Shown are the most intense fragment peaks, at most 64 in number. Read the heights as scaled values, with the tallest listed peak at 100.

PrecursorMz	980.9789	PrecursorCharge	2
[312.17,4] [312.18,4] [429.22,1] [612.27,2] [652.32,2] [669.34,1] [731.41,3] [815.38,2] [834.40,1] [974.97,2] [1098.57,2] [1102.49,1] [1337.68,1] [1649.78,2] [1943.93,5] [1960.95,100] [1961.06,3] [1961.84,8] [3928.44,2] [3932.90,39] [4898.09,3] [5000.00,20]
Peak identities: 312.18 [y2], 652.32 [y6], 815.38 [y7], 1102.49 [y10], 731.41 [b6], 1649.78 [b15], 1960.95 [prec]
Sequence: KINLFDQSEAYGPADHR (confidence 90%)
Modified residues: none
Calculated monoisotopic mass: 1959.9439 Da
Intensity explained: 55%
Cleavages seen: 5 of 16
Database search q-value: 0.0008
Precursor neutral mass: 1959.943 Da
Order not fixed by the main ion series: K1-D6, S8-A10, G12-D15, H16-R17

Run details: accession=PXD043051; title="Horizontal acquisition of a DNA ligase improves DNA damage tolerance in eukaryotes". Species of origin: Adineta vaga. Sample details: material: whole animal soluble protein extract. The protease used was trypsin. Tandem mass spectra were obtained on timsTOF Pro.